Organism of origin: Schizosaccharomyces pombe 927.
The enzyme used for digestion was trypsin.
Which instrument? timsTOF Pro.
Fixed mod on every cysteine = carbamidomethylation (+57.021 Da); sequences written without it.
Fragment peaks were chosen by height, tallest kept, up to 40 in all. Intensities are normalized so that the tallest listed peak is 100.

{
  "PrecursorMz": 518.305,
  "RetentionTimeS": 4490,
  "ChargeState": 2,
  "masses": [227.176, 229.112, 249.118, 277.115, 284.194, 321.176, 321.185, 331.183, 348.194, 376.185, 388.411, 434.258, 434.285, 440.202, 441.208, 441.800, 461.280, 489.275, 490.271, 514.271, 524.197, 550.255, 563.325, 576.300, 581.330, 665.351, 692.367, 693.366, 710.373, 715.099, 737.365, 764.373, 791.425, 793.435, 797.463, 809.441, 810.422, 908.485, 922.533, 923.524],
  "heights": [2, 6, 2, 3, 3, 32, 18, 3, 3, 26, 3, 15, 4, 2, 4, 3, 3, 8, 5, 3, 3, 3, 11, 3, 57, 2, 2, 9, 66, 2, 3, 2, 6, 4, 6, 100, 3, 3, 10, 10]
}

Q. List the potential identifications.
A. ILVEFLSSK
Probability correct: 99%

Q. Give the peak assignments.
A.
321.18: y3
434.26: y4
581.33: y5
710.37: y6
809.44: y7
922.53: y8
227.18: b2
563.33: y5-H2O
692.37: y6-H2O
791.43: y7-H2O
348.19: int(FLS)
376.19: int(VEF)
489.28: int(LVEF)

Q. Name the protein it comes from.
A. Uncharacterized endoplasmic reticulum membrane protein C1709.03 (SPBC1709.03, O74728), residues 212 to 220.

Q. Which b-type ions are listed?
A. b2.

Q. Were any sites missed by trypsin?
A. Missed cleavages: none.

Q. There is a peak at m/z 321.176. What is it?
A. Identity of m/z 321.176: y3 - the last 3 residues (SSK), charge 1+.